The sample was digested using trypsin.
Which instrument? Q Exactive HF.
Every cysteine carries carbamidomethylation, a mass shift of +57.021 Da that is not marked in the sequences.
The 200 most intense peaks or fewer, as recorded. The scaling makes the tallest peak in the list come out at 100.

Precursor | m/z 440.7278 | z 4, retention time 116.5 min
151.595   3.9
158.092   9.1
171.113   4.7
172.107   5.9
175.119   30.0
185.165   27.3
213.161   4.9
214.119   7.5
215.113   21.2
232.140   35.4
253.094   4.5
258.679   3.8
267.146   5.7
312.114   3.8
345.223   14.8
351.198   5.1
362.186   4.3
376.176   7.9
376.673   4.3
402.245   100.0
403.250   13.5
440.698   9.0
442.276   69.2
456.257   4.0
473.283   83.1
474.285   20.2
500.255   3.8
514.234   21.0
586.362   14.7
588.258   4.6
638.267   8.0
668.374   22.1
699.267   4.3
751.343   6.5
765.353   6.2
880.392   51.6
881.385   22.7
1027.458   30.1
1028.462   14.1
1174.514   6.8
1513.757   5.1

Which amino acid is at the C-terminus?
Arginine, i.e. R.

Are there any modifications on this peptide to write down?
No modification to report.

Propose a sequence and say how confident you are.
DHRDNLEFFLAGIGR, 0.99

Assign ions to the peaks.
175.119 (y1) | 232.140 (y2) | 345.223 (y3) | 402.245 (y4) | 473.283 (y5) | 586.362 (y6) | 253.094 (b2) | 638.267 (b5) | 751.343 (b6) | 376.176 (b6 2+) | 880.392 (b7) | 1027.458 (b8) | 514.234 (b8 2+) | 1174.514 (b9) | 158.092 (y1-NH3) | 215.113 (y2-NH3) | 456.257 (y5-NH3) | 171.113 (int. GI) | 403.250 (y4 13C) | 474.285 (y5 13C) | 1028.462 (b8 13C)

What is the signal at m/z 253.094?
For m/z 253.094, the assignment is b2: the first 2 residues (DH), charge 1+.

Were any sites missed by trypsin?
1 in total, after R3.

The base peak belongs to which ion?
For m/z 402.245, the assignment is y4: the last 4 residues (GIGR), charge 1+.